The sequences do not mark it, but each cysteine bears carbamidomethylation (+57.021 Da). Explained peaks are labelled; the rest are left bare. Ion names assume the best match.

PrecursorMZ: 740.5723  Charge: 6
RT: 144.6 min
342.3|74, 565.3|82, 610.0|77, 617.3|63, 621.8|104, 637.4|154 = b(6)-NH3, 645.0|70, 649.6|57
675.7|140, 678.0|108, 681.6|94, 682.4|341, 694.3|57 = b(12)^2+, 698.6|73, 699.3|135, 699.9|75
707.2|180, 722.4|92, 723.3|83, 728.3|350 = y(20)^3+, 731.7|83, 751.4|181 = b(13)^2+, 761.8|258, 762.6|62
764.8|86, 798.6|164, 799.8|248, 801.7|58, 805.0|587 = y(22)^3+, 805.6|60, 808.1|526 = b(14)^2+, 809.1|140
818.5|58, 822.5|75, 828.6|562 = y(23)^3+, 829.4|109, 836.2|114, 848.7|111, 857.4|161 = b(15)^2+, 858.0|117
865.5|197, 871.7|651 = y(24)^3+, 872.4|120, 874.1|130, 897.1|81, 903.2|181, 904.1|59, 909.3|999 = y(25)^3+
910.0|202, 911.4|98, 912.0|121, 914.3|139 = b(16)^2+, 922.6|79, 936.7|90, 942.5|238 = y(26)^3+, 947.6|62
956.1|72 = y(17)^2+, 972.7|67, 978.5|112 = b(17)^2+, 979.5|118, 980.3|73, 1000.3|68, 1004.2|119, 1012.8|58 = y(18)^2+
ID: FGEPSK(+8)EAQEIYNIVLEAETSAIQAIK(+8)PGIPLK(+8)DIDHIAR(+10) (prob. 0.90)
Elemental formula: C174[13C]24H319N41[15N]10O62 | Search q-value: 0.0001 | Source protein: Uncharacterized peptidase SAV1708 (SAV1708, Q99TF5) | Location: 233-272 | Organism: Staphylococcus aureus | Order not shown by the fragments: F1-Y12, E19-T20, S21-A22, Q24-R40

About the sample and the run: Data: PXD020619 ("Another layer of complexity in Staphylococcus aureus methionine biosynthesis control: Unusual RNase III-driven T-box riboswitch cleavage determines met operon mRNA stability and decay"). Organism: Staphylococcus aureus subsp. aureus str. Newman. Digestion was done with trypsin. Fragmentation by CID. MS2 resolution: low (0.5 m/z tolerance).